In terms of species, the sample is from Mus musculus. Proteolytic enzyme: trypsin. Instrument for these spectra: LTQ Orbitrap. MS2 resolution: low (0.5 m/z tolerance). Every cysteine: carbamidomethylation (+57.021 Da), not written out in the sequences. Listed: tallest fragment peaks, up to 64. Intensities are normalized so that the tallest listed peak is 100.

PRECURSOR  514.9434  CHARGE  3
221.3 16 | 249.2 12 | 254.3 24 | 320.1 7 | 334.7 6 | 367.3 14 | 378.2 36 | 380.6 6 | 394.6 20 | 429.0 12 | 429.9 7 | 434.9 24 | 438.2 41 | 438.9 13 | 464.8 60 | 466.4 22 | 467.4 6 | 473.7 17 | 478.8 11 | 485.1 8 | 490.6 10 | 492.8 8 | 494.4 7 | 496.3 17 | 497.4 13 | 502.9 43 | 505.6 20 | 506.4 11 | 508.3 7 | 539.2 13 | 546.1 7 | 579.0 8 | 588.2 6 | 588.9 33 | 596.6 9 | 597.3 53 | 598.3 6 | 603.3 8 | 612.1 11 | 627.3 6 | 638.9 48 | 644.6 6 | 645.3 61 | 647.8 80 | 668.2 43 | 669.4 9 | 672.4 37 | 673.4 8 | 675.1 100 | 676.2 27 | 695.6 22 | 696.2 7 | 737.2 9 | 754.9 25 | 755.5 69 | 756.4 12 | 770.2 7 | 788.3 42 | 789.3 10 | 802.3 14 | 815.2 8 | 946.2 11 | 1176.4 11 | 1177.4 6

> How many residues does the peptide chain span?
Residue count: 14.

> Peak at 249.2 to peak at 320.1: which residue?
Difference 70.9, in line with alanine (A) (residue mass 71.0).

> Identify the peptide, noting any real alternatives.
TFAPEEISAMVLTK[+6.0201]
How sure: high, 99%
Runners-up: none close

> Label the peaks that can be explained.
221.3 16 none | 249.2 12 b2 | 254.3 24 y2 | 320.1 7 b3 | 334.7 6 y6²⁺ | 367.3 14 y3 | 378.2 36 y7²⁺ | 380.6 6 none | 394.6 20 b7²⁺ | 429.0 12 none | 429.9 7 none | 434.9 24 y8²⁺ | 438.2 41 b8²⁺ | 438.9 13 none | 464.8 60 b9-H2O²⁺ | 466.4 22 y4 | 467.4 6 y4 13C | 473.7 17 b9²⁺ | 478.8 11 none | 485.1 8 none | 490.6 10 none | 492.8 8 none | 494.4 7 none | 496.3 17 none | 497.4 13 none | 502.9 43 none | 505.6 20 none | 506.4 11 none | 508.3 7 none | 539.2 13 b10²⁺ | 546.1 7 b5 | 579.0 8 none | 588.2 6 none | 588.9 33 b11²⁺ | 596.6 9 none | 597.3 53 y5 | 598.3 6 y5 13C | 603.3 8 y11-H2O²⁺ | 612.1 11 y11²⁺ | 627.3 6 none | 638.9 48 none | 644.6 6 none | 645.3 61 b12²⁺ | 647.8 80 y12²⁺ | 668.2 43 y6 | 669.4 9 none | 672.4 37 none | 673.4 8 none | 675.1 100 b6 | 676.2 27 b6 13C | 695.6 22 b13²⁺ | 696.2 7 none | 737.2 9 none | 754.9 25 none | 755.5 69 y7 | 756.4 12 y7 13C | 770.2 7 none | 788.3 42 b7 | 789.3 10 b7 13C | 802.3 14 none | 815.2 8 none | 946.2 11 b9 | 1176.4 11 b11 | 1177.4 6 b11 13C

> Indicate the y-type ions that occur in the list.
y2, y3, y4, y5, y6, y7, y8, y11 and y12.